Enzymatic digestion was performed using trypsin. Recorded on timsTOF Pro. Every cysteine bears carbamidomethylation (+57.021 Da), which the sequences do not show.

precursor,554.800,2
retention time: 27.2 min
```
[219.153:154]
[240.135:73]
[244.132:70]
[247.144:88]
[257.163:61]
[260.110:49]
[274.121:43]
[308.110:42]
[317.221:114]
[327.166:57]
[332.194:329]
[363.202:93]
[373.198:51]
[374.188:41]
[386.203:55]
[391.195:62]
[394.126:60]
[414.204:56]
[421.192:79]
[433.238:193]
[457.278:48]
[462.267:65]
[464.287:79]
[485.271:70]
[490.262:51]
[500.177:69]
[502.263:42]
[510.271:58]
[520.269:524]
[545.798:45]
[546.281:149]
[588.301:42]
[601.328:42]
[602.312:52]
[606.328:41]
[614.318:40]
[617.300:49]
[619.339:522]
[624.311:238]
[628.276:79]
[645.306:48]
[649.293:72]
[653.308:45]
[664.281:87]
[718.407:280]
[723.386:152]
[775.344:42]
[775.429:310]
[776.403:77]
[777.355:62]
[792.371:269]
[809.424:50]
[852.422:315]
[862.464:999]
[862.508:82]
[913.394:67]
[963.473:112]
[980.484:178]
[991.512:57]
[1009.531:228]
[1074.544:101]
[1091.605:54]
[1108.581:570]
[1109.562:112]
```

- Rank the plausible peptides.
  KQDICFLGK
Probability correct: 90%

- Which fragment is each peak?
  240.135 → b2-NH3
257.163 → b2
317.221 → y3
421.192 → ICF internal
457.278 → a4
464.287 → y4
485.271 → b4
545.798 → precursor-H2O++
546.281 → precursor-NH3++
624.311 → y5
628.276 → b5-NH3
645.306 → b5
775.344 → b6-NH3
792.371 → b6
852.422 → y7
963.473 → y8-NH3
980.484 → y8
1108.581 → precursor